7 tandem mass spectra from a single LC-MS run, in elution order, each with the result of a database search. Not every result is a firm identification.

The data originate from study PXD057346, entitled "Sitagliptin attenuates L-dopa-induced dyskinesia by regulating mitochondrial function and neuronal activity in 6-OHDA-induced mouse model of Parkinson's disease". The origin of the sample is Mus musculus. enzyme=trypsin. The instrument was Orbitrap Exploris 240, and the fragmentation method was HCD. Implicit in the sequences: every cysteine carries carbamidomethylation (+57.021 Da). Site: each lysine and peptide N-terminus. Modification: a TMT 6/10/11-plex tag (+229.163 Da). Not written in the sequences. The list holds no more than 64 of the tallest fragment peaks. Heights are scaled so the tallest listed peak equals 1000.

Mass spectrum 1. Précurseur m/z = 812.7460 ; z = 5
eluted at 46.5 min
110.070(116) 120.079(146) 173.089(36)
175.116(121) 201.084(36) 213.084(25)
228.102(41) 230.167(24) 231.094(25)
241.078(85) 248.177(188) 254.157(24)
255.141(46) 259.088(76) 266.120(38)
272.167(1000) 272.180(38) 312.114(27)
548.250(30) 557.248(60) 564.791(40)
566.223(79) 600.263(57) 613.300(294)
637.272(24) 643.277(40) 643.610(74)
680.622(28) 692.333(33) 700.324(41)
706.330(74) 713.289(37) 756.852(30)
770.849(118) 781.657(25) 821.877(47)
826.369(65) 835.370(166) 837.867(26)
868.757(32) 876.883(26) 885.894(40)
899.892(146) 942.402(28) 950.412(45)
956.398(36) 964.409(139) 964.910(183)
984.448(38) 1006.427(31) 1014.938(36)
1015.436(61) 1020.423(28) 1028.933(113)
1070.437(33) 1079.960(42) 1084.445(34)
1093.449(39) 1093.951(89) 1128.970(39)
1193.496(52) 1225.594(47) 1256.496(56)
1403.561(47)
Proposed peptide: HSSVQGREN(deam)GEEEEEEEAEFGEEDLFHQQGDPR
Chance of being right: 0.90
Alternatives: -
Peak assignments: y2 at 272.167, b9 2+ at 613.300, b15 2+ 13C at 964.910, b13 2+ at 835.370, b14 2+ at 899.892, immonium F at 120.079, b15 2+ at 964.409, y1 at 175.116, b12 2+ at 770.849, immonium H at 110.070, b16 2+ at 1028.933, b17 2+ 13C at 1093.951, int. EE-H2O at 241.078, int. EE at 259.088, b15 3+ 13C at 643.610, b11 2+ at 706.330, b13-H2O 2+ at 826.369, b13 3+ at 557.248, b14 3+ at 600.263, b19 2+ at 1193.496, b9 at 1225.594, y2-NH3 at 255.141, y6 at 700.324, b15 3+ at 643.277, b18 2+ at 1128.970, b17 2+ at 1093.449, y8 at 984.448, int. HQ at 266.120, int. EA at 201.084, int. EA-CO at 173.089, b17-H2O 2+ at 1084.445, b16-NH3 2+ at 1020.423, y14 2+ at 837.867, int. EE-CO at 231.094, int. DP at 213.084, intact tag at 230.167, y2-H2O at 254.157

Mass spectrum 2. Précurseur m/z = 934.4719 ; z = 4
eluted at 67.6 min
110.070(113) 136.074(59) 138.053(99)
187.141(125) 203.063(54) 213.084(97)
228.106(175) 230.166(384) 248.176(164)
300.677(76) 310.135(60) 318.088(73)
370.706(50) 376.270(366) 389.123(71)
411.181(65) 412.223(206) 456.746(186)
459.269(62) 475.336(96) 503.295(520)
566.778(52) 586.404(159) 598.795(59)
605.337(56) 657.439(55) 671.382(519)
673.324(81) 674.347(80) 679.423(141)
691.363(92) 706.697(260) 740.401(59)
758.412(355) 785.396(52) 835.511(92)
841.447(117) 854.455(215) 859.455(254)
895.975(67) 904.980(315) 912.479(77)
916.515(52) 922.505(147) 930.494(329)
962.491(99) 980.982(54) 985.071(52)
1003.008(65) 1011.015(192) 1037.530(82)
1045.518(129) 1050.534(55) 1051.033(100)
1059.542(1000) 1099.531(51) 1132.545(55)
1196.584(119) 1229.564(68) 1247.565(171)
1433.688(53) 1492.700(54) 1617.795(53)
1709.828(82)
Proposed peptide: ATTPASTAN(deam)SDVSAIPPDTPSKEDNEGFVK
Chance of being right: 0.99
Alternatives: -
Peak assignments: y15 2+ at 1059.542, b3 at 503.295, b5 at 671.382, intact tag at 230.166, y1 at 376.270, b6 at 758.412, b8 at 930.494, y12 2+ at 904.980, y15 3+ at 706.697, b7 at 859.455, y11 2+ at 854.455, y14 2+ at 1011.015, b11 at 1247.565, y6 at 922.505, y4 at 679.423, b9 at 1045.518, b7-H2O at 841.447, y15-NH3 2+ at 1051.033, y13 2+ at 962.491, int. PD at 213.084, y2 at 475.336, y7 at 1037.530, y14 3+ at 674.347, b8-H2O at 912.479, int. N(deam)SD at 318.088, int. AN(deam)SD at 389.123, b11-H2O at 1229.564, y12-H2O 2+ at 895.975, int. PPDT at 411.181, int. PPD at 310.135, b6-H2O at 740.401, y15-H2O 2+ at 1050.534, b10 at 1132.545, int. N(deam)S at 203.063, b15 at 1617.795

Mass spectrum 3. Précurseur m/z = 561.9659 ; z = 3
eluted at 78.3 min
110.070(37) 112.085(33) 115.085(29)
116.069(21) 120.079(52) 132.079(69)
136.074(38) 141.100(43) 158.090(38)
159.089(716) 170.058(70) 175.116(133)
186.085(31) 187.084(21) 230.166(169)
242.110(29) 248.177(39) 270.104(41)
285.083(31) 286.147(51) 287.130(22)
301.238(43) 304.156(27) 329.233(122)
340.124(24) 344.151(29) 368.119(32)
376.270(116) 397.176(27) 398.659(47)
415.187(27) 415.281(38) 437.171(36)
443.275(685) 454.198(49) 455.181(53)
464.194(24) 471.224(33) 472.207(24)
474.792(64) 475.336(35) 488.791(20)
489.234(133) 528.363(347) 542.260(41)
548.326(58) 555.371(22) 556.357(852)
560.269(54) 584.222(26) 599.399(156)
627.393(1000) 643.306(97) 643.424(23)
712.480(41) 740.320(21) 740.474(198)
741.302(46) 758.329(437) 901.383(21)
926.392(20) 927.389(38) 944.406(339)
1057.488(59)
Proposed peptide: VNLAIWDT(-h2o)AGQER
Chance of being right: 0.80
Alternatives: VNLAIWD(-h2o)TAGQER (prob. 0.10)
Peak assignments for the leading candidate: b4 at 627.393, b3 at 556.357, immonium W at 159.089, b2 at 443.275, y7 at 758.329, a3 at 528.363, y8 at 944.406, b5 at 740.474, intact tag at 230.166, a4 at 599.399, y1 at 175.116, y4 at 489.234, b1 at 329.233, y6 at 643.306, y9 at 1057.488, y5 at 560.269, y2-H2O at 286.147, y7-NH3 at 741.302, a1 at 301.238, y5-H2O at 542.260, int. DT(-h2o)A at 270.104, a5 at 712.480, y1-NH3 at 158.090, y8-NH3 at 927.389, a2 at 415.281, y4-H2O at 471.224, immonium R-NH3 at 112.085, int. GQ at 186.085, y2 at 304.156, y3-NH3 at 415.187, y4-NH3 at 472.207, y8-NH3 2+ at 464.194, y2-NH3 at 287.130, y7-H2O at 740.320, y8-H2O at 926.392

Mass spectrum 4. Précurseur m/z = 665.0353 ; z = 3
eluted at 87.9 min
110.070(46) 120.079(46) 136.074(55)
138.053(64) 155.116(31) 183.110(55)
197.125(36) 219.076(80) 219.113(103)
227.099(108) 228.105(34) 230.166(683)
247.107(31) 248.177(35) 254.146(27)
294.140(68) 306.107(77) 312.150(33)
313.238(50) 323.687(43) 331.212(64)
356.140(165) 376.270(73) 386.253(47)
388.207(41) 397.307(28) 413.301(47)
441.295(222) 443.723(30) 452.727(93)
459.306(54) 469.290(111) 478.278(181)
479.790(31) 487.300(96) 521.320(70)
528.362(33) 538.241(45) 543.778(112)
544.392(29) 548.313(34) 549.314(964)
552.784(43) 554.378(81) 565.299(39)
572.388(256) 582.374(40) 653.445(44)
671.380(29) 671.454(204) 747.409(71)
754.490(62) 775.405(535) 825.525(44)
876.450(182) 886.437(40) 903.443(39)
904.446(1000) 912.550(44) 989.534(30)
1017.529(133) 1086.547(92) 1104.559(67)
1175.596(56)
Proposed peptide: TFAPEEISAM(ox)VLT(-h2o)K
Chance of being right: 0.90
Alternatives: -
Peak assignments: b6 at 904.446, b3 at 549.314, intact tag at 230.166, b5 at 775.405, y3 at 572.388, y2-H2O at 441.295, y4 at 671.454, a6 at 876.450, b2 at 478.278, int. PEE at 356.140, b7 at 1017.529, int. PE at 227.099, int. M(ox)V-CO at 219.113, b8-H2O at 1086.547, y3-H2O at 554.378, int. AM(ox) at 219.076, int. SAM(ox) at 306.107, y1 at 376.270, a5 at 747.409, a3 at 521.320, b8 at 1104.559, b1 at 331.212, y5-CH4SO at 754.490, b9 at 1175.596, y2 at 459.306, immonium F at 120.079, y4-H2O at 653.445, y6-CH4SO at 825.525, y7-CH4SO at 912.550, b6-H2O at 886.437, int. LT(-h2o) at 197.125, int. M(ox)V at 247.107, a7 at 989.534

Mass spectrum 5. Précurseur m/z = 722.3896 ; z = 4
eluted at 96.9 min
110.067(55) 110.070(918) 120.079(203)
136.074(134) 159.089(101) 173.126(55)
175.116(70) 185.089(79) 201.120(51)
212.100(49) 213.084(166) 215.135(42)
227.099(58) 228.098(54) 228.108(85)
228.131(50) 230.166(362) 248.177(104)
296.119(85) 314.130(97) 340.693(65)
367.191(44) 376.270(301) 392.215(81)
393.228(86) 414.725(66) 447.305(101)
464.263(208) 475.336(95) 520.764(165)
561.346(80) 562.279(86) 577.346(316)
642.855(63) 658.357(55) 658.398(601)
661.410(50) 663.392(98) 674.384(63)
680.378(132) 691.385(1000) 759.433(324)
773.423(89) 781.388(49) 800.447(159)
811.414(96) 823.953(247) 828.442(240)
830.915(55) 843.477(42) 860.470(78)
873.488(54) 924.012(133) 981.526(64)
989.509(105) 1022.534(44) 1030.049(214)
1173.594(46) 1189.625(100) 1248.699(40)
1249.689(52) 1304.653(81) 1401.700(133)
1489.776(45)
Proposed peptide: unassigned

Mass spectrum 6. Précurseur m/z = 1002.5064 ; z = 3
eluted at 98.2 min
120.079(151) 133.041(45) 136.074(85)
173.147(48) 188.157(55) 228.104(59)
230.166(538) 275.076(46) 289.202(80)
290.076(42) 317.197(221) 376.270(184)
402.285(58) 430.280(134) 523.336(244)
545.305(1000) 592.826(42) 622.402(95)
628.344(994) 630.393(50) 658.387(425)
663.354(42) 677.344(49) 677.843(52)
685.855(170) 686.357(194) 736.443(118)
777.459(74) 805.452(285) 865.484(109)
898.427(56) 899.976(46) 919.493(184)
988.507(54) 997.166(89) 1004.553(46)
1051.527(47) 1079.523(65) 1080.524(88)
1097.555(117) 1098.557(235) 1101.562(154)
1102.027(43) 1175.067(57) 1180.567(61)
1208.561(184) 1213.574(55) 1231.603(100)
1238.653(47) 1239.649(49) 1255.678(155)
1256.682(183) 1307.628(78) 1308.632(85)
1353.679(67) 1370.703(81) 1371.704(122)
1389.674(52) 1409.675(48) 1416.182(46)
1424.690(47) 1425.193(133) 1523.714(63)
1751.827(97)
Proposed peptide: SLDLFNCEVTNLN(deam)AYRENVFK
Chance of being right: 0.99
Alternatives: -
Peak assignments: b3 at 545.305, y8 2+ at 628.344, intact tag at 230.166, b4 at 658.387, b5 at 805.452, y2 at 523.336, b1 at 317.197, y9 2+ 13C at 686.357, b8 at 1208.561, y1 at 376.270, b6 at 919.493, y8 13C at 1256.682, y9 2+ at 685.855, y8 at 1255.678, immonium F at 120.079, b2 at 430.280, y9 13C at 1371.704, y4 at 736.443, y5 at 865.484, y3 at 622.402, b9 13C at 1308.632, immonium Y at 136.074, y9 at 1370.703, a1 at 289.202, b9 at 1307.628, a5 at 777.459, y9-NH3 at 1353.679, b7 at 1079.523, a8 at 1180.567, a2 at 402.285, y9-NH3 2+ 13C at 677.843, a4 at 630.393, y9-NH3 2+ at 677.344, y8-NH3 13C at 1239.649, a7 at 1051.527, y8-NH3 at 1238.653, int. NC at 275.076, y6-NH3 at 1004.553, immonium C(cam) at 133.041, int. CE at 290.076, y7 2+ at 592.826

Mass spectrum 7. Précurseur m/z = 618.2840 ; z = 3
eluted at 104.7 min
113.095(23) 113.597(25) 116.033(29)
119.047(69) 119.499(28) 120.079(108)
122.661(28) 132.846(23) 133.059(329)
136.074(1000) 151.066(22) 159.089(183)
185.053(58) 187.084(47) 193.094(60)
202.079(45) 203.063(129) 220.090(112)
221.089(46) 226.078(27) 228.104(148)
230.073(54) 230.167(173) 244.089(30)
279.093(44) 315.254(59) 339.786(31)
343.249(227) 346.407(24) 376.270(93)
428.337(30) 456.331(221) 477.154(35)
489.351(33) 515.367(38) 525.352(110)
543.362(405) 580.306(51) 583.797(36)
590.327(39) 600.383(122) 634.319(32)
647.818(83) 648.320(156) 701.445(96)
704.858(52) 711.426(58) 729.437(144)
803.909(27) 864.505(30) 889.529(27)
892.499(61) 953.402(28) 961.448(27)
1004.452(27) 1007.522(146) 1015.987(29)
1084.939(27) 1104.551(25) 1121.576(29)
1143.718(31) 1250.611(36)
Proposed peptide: LISWYDNEYGYSN
Chance of being right: 0.99
Alternatives: -
Peak assignments: immonium Y at 136.074, b3 at 543.362, y1 at 133.059, b1 at 343.249, b2 at 456.331, immonium W at 159.089, intact tag at 230.167, b6 at 1007.522, b4 at 729.437, y2-NH3 at 203.063, y2 at 220.090, b3-H2O at 525.352, a4 at 701.445, b5 at 892.499, int. YG-CO at 193.094, a1 at 315.254, b4-H2O at 711.426, int. DN at 230.073, int. YG at 221.089, y2-H2O at 202.079, int. YD at 279.093, a3 at 515.367, b8 at 1250.611, int. NE at 244.089, a2 at 428.337, a5 at 864.505, y1-NH3 at 116.033, b7 at 1121.576, int. NE-H2O at 226.078